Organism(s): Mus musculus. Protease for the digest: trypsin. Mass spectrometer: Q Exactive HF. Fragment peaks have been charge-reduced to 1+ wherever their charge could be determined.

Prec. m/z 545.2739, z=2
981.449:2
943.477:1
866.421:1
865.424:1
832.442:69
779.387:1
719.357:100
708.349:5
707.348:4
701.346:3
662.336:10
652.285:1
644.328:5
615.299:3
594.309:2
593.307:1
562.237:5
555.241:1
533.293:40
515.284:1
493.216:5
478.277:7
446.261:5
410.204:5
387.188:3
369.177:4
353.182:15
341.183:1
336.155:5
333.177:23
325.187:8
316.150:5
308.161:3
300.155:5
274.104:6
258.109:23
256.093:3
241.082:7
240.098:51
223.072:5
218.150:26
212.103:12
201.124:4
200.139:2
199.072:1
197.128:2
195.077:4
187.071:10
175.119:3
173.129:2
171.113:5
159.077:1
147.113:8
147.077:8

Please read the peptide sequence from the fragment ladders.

The precursor ion at m/z 545.2739 carries charge 2+, so its neutral mass is 1088.533 Da.

The y series goes from the C-terminus, and its starting value is water plus a proton (19.018):
y1 147.113: +128.095 = K
y2 218.150: +71.037 = A
y3 333.177: +115.027 = D
y4 446.261: +113.084 = L/I
y5 533.293: +87.032 = S
y6 662.336: +129.043 = E
y7 719.357: +57.021 = G
y8 832.442: +113.085 = L/I
What remains between the final y ion and the whole peptide (MH+)? 257.10 = a gap, perhaps A + W, or E + Q

These singly charged ions give only part of the sequence: [gap 257.10]LGESLDAK. L is written for L/I.

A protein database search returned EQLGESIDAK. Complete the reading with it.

Gap 257.10 -> EQ (257.101)
Calculated mass 1088.535 Da; observed 1088.533 Da.

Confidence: secure, 99%
Annotated peaks: 147.113 [y1], 159.077 [internal-GE-CO], 171.113 [internal-LG], 187.071 [internal-GE], 200.139 [y2-H2O], 201.124 [y2-NH3], 218.150 [y2], 240.098 [b2-H2O], 241.082 [b2-NH3], 256.093 [internal-GES-H2O], 258.109 [b2], 274.104 [internal-GES], 300.155 [internal-LGE], 316.150 [y3-NH3], 333.177 [y3], 353.182 [b3-H2O], 387.188 [internal-LGES], 410.204 [b4-H2O], 446.261 [y4], 515.284 [y5-H2O], 533.293 [y5], 644.328 [y6-H2O], 662.336 [y6], 701.346 [y7-H2O], 719.357 [y7], 832.442 [y8], 943.477 [y9-NH3]